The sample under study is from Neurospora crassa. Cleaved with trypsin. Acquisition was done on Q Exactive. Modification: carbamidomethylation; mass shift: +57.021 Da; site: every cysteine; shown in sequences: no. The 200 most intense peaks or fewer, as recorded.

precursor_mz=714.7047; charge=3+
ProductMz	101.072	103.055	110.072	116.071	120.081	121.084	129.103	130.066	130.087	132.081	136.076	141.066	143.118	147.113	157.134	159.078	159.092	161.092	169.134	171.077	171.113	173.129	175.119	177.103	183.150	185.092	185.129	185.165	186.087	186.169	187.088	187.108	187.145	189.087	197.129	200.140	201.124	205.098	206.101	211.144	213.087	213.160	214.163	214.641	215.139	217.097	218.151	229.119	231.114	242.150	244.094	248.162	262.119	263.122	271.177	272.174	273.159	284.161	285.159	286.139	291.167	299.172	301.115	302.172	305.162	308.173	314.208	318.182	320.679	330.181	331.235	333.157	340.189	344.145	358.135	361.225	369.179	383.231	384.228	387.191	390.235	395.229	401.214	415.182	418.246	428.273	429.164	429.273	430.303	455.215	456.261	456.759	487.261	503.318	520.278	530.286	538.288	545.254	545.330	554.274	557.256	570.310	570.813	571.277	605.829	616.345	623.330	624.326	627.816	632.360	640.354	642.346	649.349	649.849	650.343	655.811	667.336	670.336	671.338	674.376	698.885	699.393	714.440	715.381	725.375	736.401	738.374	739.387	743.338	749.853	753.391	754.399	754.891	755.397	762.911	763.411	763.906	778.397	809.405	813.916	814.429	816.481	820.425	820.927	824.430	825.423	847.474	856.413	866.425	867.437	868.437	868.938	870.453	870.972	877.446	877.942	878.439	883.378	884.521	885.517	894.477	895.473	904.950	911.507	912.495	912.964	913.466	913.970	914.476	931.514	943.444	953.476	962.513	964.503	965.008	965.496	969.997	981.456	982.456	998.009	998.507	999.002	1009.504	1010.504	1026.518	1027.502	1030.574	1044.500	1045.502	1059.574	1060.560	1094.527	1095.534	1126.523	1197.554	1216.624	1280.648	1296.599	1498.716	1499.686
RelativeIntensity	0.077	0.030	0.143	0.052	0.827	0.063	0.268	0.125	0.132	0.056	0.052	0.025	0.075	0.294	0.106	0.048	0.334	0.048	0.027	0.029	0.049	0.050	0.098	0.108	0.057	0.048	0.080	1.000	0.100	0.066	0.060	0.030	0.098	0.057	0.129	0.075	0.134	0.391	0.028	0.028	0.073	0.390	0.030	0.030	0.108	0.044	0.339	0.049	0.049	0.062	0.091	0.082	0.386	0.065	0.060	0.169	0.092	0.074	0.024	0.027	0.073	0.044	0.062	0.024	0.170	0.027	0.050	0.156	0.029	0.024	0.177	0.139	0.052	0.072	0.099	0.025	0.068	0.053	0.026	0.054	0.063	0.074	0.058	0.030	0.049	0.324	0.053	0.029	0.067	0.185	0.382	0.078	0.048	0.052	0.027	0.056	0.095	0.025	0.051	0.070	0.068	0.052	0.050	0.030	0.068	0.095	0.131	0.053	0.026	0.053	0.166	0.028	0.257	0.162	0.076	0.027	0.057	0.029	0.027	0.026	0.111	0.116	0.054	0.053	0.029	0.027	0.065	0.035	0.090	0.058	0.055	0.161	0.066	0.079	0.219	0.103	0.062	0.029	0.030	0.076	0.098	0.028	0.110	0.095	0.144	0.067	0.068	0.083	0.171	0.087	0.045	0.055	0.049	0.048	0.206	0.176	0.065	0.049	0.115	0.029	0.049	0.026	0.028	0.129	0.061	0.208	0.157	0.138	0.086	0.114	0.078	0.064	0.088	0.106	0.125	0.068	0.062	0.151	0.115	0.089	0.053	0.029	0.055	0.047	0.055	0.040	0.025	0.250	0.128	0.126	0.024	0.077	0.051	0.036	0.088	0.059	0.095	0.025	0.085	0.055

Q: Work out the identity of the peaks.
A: imm(F) = 120.081, b2 = 205.098, y8 2+ = 456.261, y3 = 428.273, y12 2+ = 649.349, y14 2+ = 762.911, y17 2+ = 912.964, y16 2+ = 877.446, y16 2+ iso1 = 877.942, y2 = 272.174, y5 = 640.354, y12 2+ iso1 = 649.849, y14-NH3 2+ = 754.399, y17 2+ iso1 = 913.466, b3 = 318.182, y17 2+ iso2 = 913.970, y5-NH3 = 623.330, y8 = 911.507, y13 2+ iso1 = 699.393, y13 2+ = 698.885, y15 2+ = 820.425, a2 = 177.103, y14 2+ iso1 = 763.411, int. NDQ = 358.135, y1 = 175.119, y15 2+ iso1 = 820.927, y19 2+ = 998.009, y17 2+ iso3 = 914.476, y8 2+ iso1 = 456.759, imm(Q) = 101.072, y11 2+ = 605.829, y16 2+ iso2 = 878.439, imm(F) iso1 = 121.084, int. GLA = 242.150, y14 2+ iso2 = 763.906, int. AND = 301.115, b2-H2O = 187.088, y16-NH3 2+ = 868.938, y9-NH3 = 1009.504, int. SALD = 387.191, y19 2+ iso1 = 998.507, y10 2+ = 570.310, y10 2+ iso1 = 570.813, y8-NH3 = 894.477, y9-NH3 iso1 = 1010.504, int. LAN = 299.172, y3 2+ = 214.641, y19 2+ iso2 = 999.002, y5 2+ = 320.679, y3 iso1 = 429.273, b2 iso1 = 206.101, y8-NH3 iso1 = 895.473

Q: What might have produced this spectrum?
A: FGLANDQVSALDSALPDRPR - 99%

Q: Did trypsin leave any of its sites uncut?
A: Zero.

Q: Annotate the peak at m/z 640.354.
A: The peak at m/z 640.354 is assigned to y5, which represents the last 5 residues (PDRPR), charge 1+.

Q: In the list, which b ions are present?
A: b2 and b3.

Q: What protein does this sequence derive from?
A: SAP domain-containing protein (NCU11259, A7UWA9), residues 207 to 226.